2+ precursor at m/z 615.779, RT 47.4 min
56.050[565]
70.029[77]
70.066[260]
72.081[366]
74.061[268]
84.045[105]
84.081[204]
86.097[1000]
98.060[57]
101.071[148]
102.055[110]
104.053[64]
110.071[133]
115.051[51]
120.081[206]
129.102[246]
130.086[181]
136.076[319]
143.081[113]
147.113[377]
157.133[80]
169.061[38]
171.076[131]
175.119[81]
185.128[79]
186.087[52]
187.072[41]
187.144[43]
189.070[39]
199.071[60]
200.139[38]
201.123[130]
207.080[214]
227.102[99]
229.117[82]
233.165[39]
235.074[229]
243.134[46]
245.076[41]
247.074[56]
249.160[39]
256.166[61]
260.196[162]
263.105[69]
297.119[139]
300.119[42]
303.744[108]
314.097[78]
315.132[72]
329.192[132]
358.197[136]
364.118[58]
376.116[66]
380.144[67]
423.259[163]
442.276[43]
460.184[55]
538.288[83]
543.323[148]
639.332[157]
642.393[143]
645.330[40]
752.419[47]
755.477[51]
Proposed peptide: M[Oxidation]SEDLTDYLK
Certainty: high, 99%
Modifications: oxidation on M1 | Calculated mass: 1229.5486 Da | Cleavages seen: 8 of 9 | Protein match: UvrABC system protein B (uvrB, A0ABM9MZS2) | Position in protein: 464-473 | Taxon: Fructobacillus tropaeoli | Residues whose order the peaks leave open: M1-S2
Annotated peaks: [(86.10, "imm(L/I)"), (147.11, "y(1)"), (136.08, "imm(Y)"), (74.06, "imm(T)"), (129.10, "y(1)-H2O"), (235.07, "b(2)"), (207.08, "a(2)"), (84.08, "imm(K-NH3)"), (130.09, "y(1)-NH3"), (423.26, "y(3)"), (260.20, "y(2)"), (639.33, "y(5)"), (171.08, "b(2)-CH4SO"), (102.06, "imm(E)"), (84.05, "imm(E-H2O)"), (538.29, "y(4)"), (380.14, "internal TDY"), (104.05, "imm(M)"), (364.12, "b(3)"), (752.42, "y(6)"), (300.12, "b(3)-CH4SO")]

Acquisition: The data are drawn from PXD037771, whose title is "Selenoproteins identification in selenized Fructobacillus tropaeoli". Biological source: Fructobacillus tropaeoli. The study examines how the lactic acid bacterium Fructobacillus tropaeoli CRL 2034 makes selenoproteins. Cells were grown with 0 or 5 ppm selenium, and their cell-free extracts were separated by size-exclusion chromatography with selenium detection by ICP-MS. The main selenium peak was then digested and analysed by shotgun proteomics. Sample details: strain: CRL 2034; material: cell-free extract; medium: MRSf; time: 24 h growth; extract: size-exclusion chromatography selenium peak fraction, trypsin digest. Proteins were proteolysed with trypsin. Spectra from Q Exactive HF, fragmentation method HCD.